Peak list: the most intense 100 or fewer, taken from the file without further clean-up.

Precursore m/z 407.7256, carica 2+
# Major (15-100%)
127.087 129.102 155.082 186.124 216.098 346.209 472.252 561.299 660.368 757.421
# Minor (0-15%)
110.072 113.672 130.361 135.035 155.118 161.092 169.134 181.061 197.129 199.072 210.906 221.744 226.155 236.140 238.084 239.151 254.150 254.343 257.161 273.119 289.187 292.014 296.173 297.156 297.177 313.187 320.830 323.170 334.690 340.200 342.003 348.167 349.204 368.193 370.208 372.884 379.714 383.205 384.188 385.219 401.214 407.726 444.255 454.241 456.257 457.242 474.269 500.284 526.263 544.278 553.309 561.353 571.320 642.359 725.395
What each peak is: 161.092 [y2], 289.187 [y3], 346.209 [y4], 474.269 [y5], 561.299 [y6], 660.368 [y7], 757.421 [y8], 155.082 [b2], 254.150 [b3], 526.263 [b6], 725.395 [b8], 457.242 [y5-NH3], 544.278 [y6-NH3], 642.359 [y7-H2O], 370.208 [y8-H2O++], 236.140 [b3-H2O], 323.170 [b4-H2O], 127.087 [a2], 226.155 [a3], 407.726 [precursor++], 169.134 [internal PV-CO], 186.124 [internal GK], 197.129 [internal PV], 216.098 [internal SQ], 257.161 [internal GKA], 273.119 [internal SQG], 385.219 [internal QGKA], 401.214 [internal SQGK]
Match: GPVSQGKAA
Conf.: very high
Formula: C34H59N11O12 | Calculated monoisotopic mass: 813.4345 Da | Precursor mass error: +2.7 ppm | Matched intensity: 72% | Backbone bonds with an ion: 8 of 8 | From protein: Histone acetyltransferase p300 (EP300, Q09472) | Protein positions: 1894-1902 | Species: Homo sapiens | Precursor neutral mass: 813.437 Da | Order taken from the database: none

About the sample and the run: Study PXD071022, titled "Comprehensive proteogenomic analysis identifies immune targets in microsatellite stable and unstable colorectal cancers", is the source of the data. The specimen is from Homo sapiens. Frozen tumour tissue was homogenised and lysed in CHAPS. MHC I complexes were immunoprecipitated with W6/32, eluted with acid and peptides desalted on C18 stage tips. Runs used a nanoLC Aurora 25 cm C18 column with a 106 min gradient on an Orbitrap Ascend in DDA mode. The sample: material: primary tumor tissue (large intestine); clinical group: mucinous adenocarcinoma; extract: HLA class I peptides (W6/32 immunoprecipitation). The peptides were measured without protease digestion. Mass spectrometer used: Orbitrap Ascend.